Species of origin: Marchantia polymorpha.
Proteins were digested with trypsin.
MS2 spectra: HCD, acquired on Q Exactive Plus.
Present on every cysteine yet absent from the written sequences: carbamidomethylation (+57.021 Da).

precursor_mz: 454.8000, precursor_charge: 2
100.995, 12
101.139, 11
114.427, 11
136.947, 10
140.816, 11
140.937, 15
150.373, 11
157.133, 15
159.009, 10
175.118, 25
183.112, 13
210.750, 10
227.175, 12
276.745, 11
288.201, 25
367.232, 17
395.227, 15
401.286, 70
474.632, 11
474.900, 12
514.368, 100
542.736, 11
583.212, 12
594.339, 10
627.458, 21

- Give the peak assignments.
  y_1 +R = 175.118, y_2 +L = 288.201, y_3 +L = 401.286, y_4 +L = 514.368, y_5 +L = 627.458, b_4 = 395.227, a_2 = 183.112, a_4 = 367.232, internal LL = 227.175

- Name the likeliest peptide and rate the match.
  [Gln->pyro-Glu]-QVALLLLR
Assignment confidence: 99%

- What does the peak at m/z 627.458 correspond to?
  m/z 627.458 is y_5: the last 5 residues (LLLLR), charge 1+.

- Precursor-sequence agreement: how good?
  Calculated m/z: 454.8000; error: 0.0 ppm.

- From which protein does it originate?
  Uncharacterized protein (AXG93_773s1480, A0A176W9T6), residues 222 to 229.

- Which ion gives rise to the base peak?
  For m/z 514.368, the assignment is y_4: the last 4 residues (LLLR), charge 1+.